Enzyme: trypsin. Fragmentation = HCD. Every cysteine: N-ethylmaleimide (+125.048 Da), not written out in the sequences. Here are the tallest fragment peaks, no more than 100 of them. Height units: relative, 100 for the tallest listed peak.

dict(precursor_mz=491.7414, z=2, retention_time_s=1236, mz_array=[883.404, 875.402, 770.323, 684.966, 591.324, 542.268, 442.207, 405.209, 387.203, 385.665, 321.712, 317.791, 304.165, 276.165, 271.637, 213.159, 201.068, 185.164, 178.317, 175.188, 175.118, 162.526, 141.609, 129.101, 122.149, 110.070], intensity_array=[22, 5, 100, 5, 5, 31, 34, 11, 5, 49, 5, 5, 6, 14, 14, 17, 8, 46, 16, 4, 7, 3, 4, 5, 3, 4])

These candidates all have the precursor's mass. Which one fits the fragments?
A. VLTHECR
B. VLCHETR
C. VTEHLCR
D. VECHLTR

VLCHETR, choice B. Matches among the b and y ions: 6 for A, 10 for B, 3 for C and 4 for D.

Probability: 99%
Peak labels: 110.070: imm H, 175.118: y_1, 185.164: a_2, 213.159: b_2, 271.637: y_4 2+, 276.165: y_2, 385.665: y_5 2+, 405.209: y_3, 442.207: y_6 2+, 542.268: y_4, 770.323: y_5, 883.404: y_6